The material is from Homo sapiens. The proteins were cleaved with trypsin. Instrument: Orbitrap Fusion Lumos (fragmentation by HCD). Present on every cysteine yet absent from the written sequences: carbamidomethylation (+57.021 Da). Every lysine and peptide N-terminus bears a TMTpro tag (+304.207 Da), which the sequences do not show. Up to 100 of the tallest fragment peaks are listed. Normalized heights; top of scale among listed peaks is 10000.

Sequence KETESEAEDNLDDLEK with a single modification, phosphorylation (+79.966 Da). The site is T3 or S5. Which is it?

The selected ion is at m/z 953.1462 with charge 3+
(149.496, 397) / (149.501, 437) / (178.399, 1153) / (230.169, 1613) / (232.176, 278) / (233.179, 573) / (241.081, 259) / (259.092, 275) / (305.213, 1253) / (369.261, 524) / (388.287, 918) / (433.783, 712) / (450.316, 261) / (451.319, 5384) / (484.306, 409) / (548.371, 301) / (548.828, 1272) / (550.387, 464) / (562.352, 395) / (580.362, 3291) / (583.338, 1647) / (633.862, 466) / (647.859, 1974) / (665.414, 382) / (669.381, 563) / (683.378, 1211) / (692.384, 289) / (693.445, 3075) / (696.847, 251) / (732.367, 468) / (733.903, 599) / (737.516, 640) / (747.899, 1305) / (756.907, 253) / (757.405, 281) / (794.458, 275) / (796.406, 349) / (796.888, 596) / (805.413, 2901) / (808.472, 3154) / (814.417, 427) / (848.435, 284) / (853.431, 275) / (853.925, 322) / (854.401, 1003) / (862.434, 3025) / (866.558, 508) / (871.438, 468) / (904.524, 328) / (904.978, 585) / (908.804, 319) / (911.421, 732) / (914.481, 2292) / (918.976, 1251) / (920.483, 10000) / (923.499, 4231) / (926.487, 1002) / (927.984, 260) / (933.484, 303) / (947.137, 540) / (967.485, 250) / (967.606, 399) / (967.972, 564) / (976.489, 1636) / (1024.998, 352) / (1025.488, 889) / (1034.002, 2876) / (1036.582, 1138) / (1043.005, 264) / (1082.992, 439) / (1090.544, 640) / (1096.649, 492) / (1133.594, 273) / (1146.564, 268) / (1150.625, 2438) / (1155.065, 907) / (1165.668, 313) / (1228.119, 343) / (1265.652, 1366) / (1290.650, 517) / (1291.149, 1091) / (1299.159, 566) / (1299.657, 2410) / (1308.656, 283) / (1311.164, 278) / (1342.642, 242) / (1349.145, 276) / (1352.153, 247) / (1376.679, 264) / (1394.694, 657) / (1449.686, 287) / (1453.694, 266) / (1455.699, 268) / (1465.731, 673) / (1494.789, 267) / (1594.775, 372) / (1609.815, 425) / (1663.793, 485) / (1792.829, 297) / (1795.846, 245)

So it is S5: KETES(ph)EAEDNLDDLEK. S5 accounts for b3^2+ at 484.306, b4^2+ at 548.828 and b4 at 1096.649, which T3 cannot do.

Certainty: very strong, 99%
Matched peaks:
m/z 451.319: y1
m/z 580.362: y2
m/z 693.445: y3
m/z 808.472: y4
m/z 923.499: y5
m/z 1036.582: y6
m/z 1150.625: y7
m/z 1265.652: y8
m/z 1394.694: y9
m/z 1465.731: y10
m/z 1594.775: y11
m/z 737.516: b1
m/z 369.261: b1^2+
m/z 866.558: b2
m/z 433.783: b2^2+
m/z 967.606: b3
m/z 484.306: b3^2+
m/z 1096.649: b4
m/z 548.828: b4^2+
m/z 696.847: b6^2+
m/z 732.367: b7^2+
m/z 796.888: b8^2+
m/z 854.401: b9^2+
m/z 911.421: b10^2+
m/z 967.972: b11^2+
m/z 1082.992: b13^2+
m/z 562.352: y2-H2O
m/z 1133.594: y7-NH3
m/z 1376.679: y9-H2O
m/z 1663.793: y12-H3PO4
m/z 1792.829: y13-H3PO4
m/z 1165.668: b5-H3PO4
m/z 583.338: b5-H3PO4^2+
m/z 647.859: b6-H3PO4^2+
m/z 683.378: b7-H3PO4^2+
m/z 1494.789: b8-H3PO4
m/z 747.899: b8-H3PO4^2+
m/z 1609.815: b9-H3PO4
m/z 805.413: b9-H3PO4^2+
m/z 862.434: b10-H3PO4^2+
m/z 918.976: b11-H3PO4^2+
m/z 976.489: b12-H3PO4^2+
m/z 1034.002: b13-H3PO4^2+
m/z 1090.544: b14-H3PO4^2+
m/z 1155.065: b15-H3PO4^2+
m/z 920.483: precursor-H3PO4^3+
m/z 947.137: precursor-H2O^3+
m/z 305.213: tag ion